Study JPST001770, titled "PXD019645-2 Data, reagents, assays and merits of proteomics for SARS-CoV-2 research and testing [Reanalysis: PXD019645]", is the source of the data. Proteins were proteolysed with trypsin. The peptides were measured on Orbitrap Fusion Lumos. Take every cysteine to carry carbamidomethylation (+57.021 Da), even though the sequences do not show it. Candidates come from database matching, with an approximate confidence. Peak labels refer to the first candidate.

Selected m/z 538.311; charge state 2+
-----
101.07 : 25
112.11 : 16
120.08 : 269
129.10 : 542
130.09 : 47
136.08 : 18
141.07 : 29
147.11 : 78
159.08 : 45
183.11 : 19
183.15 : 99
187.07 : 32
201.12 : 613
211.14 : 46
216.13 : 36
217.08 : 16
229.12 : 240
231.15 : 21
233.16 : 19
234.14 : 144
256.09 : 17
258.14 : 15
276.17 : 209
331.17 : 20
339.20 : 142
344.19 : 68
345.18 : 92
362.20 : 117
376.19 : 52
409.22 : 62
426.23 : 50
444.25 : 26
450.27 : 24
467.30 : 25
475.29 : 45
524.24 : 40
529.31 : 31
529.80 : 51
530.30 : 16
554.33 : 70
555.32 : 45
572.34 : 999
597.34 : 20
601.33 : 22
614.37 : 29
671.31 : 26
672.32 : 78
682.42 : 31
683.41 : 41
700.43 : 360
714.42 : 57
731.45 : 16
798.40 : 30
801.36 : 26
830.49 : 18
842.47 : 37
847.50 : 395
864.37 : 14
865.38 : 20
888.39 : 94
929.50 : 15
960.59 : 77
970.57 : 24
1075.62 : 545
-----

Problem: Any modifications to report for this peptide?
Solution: No, none to report.

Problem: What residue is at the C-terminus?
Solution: Lysine, written K.

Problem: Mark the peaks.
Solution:
mz,ion
147.11,y1
234.14,y2
362.20,y3
475.29,y4
572.34,y5
700.43,y6
847.50,y7
960.59,y8
229.12,b2
376.19,b3
601.33,b5
714.42,b6
842.47,b7
929.50,b8
129.10,y1-H2O
130.09,y1-NH3
216.13,y2-H2O
344.19,y3-H2O
345.18,y3-NH3
554.33,y5-H2O
555.32,y5-NH3
682.42,y6-H2O
683.41,y6-NH3
201.12,a2
529.31,parent-H2O^2
529.80,parent-NH3^2
1075.62,parent
183.15,internal PI-CO
211.14,internal PI
276.17,internal FK
339.20,internal PIQ
426.23,internal PIQS
467.30,internal KPIQ
101.07,imm(Q)
120.08,imm(F)

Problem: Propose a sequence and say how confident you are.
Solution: DLFKPIQSK - very high

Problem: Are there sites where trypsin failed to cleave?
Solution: The peptide contains none.

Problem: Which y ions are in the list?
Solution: y1, y2, y3, y4, y5, y6, y7 and y8.

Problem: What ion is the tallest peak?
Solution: m/z 572.34 is identified as y5, representing the last 5 residues (PIQSK), charge 1+.

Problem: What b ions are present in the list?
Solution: b2, b3, b5, b6, b7 and b8.